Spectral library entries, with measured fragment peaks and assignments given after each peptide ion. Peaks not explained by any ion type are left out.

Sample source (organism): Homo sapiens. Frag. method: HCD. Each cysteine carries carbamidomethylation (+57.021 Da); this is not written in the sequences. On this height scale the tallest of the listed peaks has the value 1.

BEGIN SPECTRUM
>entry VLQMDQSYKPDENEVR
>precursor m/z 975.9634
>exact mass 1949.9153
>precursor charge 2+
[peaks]
175.118|0.104 = y1
185.165|0.215 = a2
213.159|0.162 = b2
232.111|0.032 = int QM-CO
242.149|0.135 = int LQ
244.092|0.069 = int DQ
260.106|0.047 = int QM
274.187|0.198 = y2
292.165|0.044 = int YK
313.114|0.040 = int DQS-H2O
331.125|0.029 = int DQS
341.218|0.302 = b3
375.132|0.180 = int QMD
403.229|0.045 = y3
462.164|0.037 = int MDQS
472.257|0.039 = b4
488.216|0.039 = int LQMD
500.243|0.016 = y4-NH3
517.271|0.103 = y4
587.284|0.067 = b5
628.309|0.021 = y5-H2O
646.315|0.313 = y5
673.812|0.024 = y11-H2O 2+
674.312|0.073 = y11-NH3 2+
682.823|0.050 = y11 2+
684.279|0.017 = int PDENEV
740.334|0.039 = y12 2+
761.336|0.043 = y6
784.357|0.015 = b7-H2O
802.370|0.021 = b7
805.856|0.081 = y13 2+
841.362|0.040 = y7-NH3
858.393|1.000 = y7
860.874|0.035 = y14-H2O 2+
861.380|0.055 = y14-NH3 2+
861.876|0.089 = y14-NH3 2+ 13C
869.887|0.075 = y14 2+
926.423|0.043 = y15 2+
969.457|0.033 = y8-NH3
986.488|0.265 = y8
1149.551|0.240 = y9
1218.562|0.032 = y10-H2O
1236.583|0.314 = y10
1347.612|0.074 = y11-NH3
1364.642|0.166 = y11
1479.667|0.235 = y12
1610.704|0.119 = y13
END SPECTRUM
ID confidence: very high

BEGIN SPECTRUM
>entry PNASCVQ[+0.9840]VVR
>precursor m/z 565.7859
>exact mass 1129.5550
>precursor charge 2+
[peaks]
184.108|0.053 = a2
212.103|0.548 = b2
274.187|0.033 = y2
283.139|0.224 = b3
370.173|0.038 = b4
373.255|0.141 = y3
502.297|0.162 = y4
557.269|0.128 = precursor-NH3 2+
601.365|0.258 = y5
761.395|0.432 = y6
848.429|0.655 = y7
919.468|1.000 = y8
1033.510|0.731 = y9
END SPECTRUM
ID confidence: very high